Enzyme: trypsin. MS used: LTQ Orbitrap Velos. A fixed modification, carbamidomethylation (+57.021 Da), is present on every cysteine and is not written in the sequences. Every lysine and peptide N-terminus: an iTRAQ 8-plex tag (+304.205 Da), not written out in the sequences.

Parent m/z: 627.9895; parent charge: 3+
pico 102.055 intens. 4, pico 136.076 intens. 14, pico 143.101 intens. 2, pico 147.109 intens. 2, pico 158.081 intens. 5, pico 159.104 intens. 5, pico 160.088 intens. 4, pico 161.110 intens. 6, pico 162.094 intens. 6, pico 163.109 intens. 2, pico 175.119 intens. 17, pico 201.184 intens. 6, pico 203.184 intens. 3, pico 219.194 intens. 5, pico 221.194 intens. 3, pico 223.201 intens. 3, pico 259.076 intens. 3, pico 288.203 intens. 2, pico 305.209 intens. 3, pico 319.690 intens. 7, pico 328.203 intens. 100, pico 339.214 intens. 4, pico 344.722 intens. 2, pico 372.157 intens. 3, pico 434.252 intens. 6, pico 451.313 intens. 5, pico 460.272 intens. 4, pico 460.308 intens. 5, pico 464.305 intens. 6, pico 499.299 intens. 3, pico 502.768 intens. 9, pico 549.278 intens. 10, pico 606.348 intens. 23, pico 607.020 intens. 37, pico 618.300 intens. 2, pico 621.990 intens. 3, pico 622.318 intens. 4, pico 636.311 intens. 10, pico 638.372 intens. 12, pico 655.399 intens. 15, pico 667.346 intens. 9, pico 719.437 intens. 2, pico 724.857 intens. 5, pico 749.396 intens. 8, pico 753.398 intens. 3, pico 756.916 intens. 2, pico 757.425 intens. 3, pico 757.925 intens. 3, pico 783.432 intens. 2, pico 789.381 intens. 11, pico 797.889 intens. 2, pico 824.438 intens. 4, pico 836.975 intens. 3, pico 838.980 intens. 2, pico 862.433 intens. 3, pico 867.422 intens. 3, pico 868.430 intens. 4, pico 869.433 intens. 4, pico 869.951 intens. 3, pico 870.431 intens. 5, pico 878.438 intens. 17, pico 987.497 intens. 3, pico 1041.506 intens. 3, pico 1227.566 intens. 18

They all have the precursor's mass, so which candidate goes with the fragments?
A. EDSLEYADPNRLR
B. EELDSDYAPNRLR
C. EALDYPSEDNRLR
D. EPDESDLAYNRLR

Best fit: A
Matched b and y ions per candidate: 15 for A, 10 for B, 5 for C and 5 for D.

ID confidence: 0.99
Fragment assignments: {"Imm-E": 102.055, "Imm-Y": 136.076, "y1+": 175.119, "y2+": 288.203, "y5-NH3++": 319.690, "y5++": 328.203, "b1+": 434.252, "y8++": 502.768, "b2+": 549.278, "b3-H2O+": 618.300, "prec-H2O+++": 621.990, "prec-NH3+++": 622.318, "b3+": 636.311, "y5-NH3+": 638.372, "y5+": 655.399, "y11++": 667.346, "y12++": 724.857, "b4+": 749.396, "y6-NH3+": 753.398, "b11-NH3++": 789.381, "b11++": 797.889, "y7-NH3+": 824.438, "b5+": 878.438, "y8-NH3+": 987.497, "b6+": 1041.506, "b8+": 1227.566}